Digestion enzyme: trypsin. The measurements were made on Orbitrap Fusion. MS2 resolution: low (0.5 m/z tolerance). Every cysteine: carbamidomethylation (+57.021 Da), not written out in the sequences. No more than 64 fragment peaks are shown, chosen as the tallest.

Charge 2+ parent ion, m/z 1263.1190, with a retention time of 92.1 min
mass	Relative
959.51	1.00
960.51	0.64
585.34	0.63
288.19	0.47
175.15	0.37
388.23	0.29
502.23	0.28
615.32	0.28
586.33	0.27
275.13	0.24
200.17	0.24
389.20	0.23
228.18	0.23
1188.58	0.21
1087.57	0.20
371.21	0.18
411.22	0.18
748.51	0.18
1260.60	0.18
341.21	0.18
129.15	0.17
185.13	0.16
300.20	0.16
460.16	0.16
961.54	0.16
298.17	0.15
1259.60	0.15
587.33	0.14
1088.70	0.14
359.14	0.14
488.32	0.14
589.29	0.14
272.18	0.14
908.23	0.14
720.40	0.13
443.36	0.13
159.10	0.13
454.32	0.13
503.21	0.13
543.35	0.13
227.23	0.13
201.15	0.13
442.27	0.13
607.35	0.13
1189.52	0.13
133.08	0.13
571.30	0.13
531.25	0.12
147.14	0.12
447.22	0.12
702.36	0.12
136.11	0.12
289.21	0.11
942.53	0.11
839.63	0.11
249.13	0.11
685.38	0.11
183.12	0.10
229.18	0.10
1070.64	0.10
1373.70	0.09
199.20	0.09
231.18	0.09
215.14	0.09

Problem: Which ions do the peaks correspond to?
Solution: y(8) at 959.51; y(8) 13C at 960.51; y(5) at 585.34; y(2) at 288.19; y(1) at 175.15; y(5) 13C at 586.33; y(10) at 1188.58; y(9) at 1087.57; y(6) at 748.51; y(11) at 1259.60; y(9) 13C at 1088.70; y(4) at 488.32; b(6)-H2O at 589.29; b(7) at 720.40; b(6) at 607.35; y(10) 13C at 1189.52; b(4)-H2O at 447.22; b(7)-H2O at 702.36; Imm-Y at 136.11; y(8)-NH3 at 942.53; b(2) at 249.13; b(2)-H2O at 231.18

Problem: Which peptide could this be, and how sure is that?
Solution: FTSEAALFGNDLATQPNYPAEIR
Probability: 0.99
Competing matches: none

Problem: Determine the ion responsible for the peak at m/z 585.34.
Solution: m/z 585.34 is labelled y(5), which refers to the last 5 residues (PAEIR), charge 1+.

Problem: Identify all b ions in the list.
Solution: b2, b6 and b7.

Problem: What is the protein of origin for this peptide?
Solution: Pyruvate synthase (MSMEG_4646, A0R171), residues 38 to 60.